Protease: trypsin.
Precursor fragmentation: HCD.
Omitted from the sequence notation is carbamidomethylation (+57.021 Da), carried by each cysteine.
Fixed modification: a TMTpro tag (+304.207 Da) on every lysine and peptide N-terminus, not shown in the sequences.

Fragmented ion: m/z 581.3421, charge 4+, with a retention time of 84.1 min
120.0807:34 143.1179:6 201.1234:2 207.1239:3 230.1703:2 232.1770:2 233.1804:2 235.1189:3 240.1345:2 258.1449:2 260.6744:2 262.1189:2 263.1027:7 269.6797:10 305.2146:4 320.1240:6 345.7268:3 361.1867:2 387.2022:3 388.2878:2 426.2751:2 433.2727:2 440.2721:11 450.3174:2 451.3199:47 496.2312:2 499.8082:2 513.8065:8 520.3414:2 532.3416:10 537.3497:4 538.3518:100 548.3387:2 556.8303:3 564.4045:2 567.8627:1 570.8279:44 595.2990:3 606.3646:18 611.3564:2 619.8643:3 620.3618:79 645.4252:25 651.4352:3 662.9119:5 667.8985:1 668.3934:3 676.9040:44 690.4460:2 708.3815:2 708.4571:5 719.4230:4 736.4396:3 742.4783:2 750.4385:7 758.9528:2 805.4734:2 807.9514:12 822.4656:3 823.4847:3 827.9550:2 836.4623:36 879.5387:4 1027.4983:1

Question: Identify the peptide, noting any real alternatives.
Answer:
  GAVLPHFNVLFDGLSK 0.99

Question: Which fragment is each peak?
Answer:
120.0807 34 imm. F
143.1179 6 ?
201.1234 2 internal-LS
207.1239 3 internal-PH-CO
230.1703 2 ?
232.1770 2 ?
233.1804 2 ?
235.1189 3 internal-PH
240.1345 2 internal-GLS-H2O
258.1449 2 internal-GLS
260.6744 2 y2-H2O++
262.1189 2 internal-FN
263.1027 7 internal-FD
269.6797 10 y2++
305.2146 4 whole tag
320.1240 6 internal-FDG
345.7268 3 y4-H2O++
361.1867 2 internal-FNV
387.2022 3 ?
388.2878 2 ?
426.2751 2 ?
433.2727 2 b2+
440.2721 11 b6++
450.3174 2 ?
451.3199 47 y1+
496.2312 2 internal-PHFN
499.8082 2 ?
513.8065 8 b7++
520.3414 2 y2-H2O+
532.3416 10 b3+
537.3497 4 ?
538.3518 100 y2+
548.3387 2 ?
556.8303 3 ?
564.4045 2 ?
567.8627 1 ?
570.8279 44 b8++
595.2990 3 internal-PHFNV
606.3646 18 ?
611.3564 2 b9-H2O++
619.8643 3 ?
620.3618 79 b9++
645.4252 25 b4+
651.4352 3 y3+
662.9119 5 ?
667.8985 1 b10-H2O++
668.3934 3 b10-NH3++
676.9040 44 b10++
690.4460 2 y4-H2O+
708.3815 2 internal-PHFNVL
708.4571 5 y4+
719.4230 4 ?
736.4396 3 ?
742.4783 2 b5+
750.4385 7 b11++
758.9528 2 ?
805.4734 2 y5-H2O+
807.9514 12 b12++
822.4656 3 ?
823.4847 3 y5+
827.9550 2 b13-NH3++
836.4623 36 b13++
879.5387 4 b6+
1027.4983 1 ?

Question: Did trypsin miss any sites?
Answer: No missed cleavages.

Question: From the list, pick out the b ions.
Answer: b2, b3, b4, b5, b6, b7, b8, b9, b10, b11, b12 and b13.

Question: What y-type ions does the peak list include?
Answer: y1, y2, y3, y4 and y5.

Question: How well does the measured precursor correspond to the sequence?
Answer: Expected m/z 581.3421; deviation 0.0 ppm.